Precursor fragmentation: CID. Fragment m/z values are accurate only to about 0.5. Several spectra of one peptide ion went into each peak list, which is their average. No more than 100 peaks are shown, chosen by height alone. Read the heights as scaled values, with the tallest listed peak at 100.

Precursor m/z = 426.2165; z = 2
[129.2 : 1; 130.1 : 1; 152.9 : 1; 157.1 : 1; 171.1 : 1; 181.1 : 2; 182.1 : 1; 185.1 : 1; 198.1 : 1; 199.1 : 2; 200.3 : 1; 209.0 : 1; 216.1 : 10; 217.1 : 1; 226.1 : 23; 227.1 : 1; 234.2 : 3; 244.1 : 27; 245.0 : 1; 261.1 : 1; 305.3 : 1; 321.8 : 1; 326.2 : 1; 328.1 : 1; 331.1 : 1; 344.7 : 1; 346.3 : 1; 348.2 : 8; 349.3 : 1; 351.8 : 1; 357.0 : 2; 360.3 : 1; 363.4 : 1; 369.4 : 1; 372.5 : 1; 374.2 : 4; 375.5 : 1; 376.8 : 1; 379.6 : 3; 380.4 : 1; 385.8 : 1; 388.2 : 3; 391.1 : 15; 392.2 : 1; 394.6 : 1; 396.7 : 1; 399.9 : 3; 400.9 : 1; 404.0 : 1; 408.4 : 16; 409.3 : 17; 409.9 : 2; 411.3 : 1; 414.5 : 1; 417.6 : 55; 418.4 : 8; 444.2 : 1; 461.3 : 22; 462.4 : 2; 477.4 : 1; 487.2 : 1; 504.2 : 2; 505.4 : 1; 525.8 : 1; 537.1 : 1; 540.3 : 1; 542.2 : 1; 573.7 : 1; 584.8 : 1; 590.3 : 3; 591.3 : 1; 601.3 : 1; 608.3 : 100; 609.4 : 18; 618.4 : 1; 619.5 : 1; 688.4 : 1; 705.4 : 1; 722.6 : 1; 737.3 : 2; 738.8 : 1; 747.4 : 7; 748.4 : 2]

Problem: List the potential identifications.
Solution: NEFLNSK
Certainty: high, 99%

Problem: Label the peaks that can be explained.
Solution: [(234.2, "y_2"), (348.2, "y_3"), (461.3, "y_4"), (608.3, "y_5"), (244.1, "b_2"), (391.1, "b_3"), (504.2, "b_4"), (226.1, "b_2-H2O"), (374.2, "b_3-NH3"), (216.1, "a_2 or y_2-H2O"), (417.6, "p-H2O++"), (392.2, "b_3 isotope"), (462.4, "y_4 isotope"), (505.4, "b_4 isotope"), (609.4, "y_5 isotope")]

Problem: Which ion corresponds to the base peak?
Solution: That peak, m/z 608.3, is y_5: the last 5 residues (FLNSK), charge 1+.